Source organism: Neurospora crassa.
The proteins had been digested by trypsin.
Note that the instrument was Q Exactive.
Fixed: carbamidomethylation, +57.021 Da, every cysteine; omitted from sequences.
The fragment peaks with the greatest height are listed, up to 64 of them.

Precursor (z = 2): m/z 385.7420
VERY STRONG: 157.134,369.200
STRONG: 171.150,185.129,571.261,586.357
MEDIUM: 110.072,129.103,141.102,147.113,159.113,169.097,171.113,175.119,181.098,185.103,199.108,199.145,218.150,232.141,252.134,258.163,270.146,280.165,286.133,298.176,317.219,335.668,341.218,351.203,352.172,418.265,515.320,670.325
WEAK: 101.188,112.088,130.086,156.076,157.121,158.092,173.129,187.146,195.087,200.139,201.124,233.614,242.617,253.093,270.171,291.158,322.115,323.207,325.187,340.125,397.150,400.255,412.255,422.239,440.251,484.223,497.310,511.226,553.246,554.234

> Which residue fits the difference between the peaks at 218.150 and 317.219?
Observed difference: 99.069. Matching residue: valine (V). Residue mass: 99.068.

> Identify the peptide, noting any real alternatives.
AIAPTVAK
Estimated confidence: near certain

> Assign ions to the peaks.
147.113: y1, 218.150: y2, 317.219: y3, 418.265: y4, 515.320: y5, 258.163: y5++, 586.357: y6, 185.129: b2, 129.103: y1-H2O, 130.086: y1-NH3, 200.139: y2-H2O, 201.124: y2-NH3, 400.255: y4-H2O, 497.310: y5-H2O, 341.218: y7-H2O++, 157.134: a2, 252.134: APT-H2O internal, 270.146: APT internal, 280.165: PTV-H2O internal, 298.176: PTV internal

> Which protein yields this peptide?
Thioredoxin II (NCU06556, F5HBN4), residues 76 to 83.

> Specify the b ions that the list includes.
b2.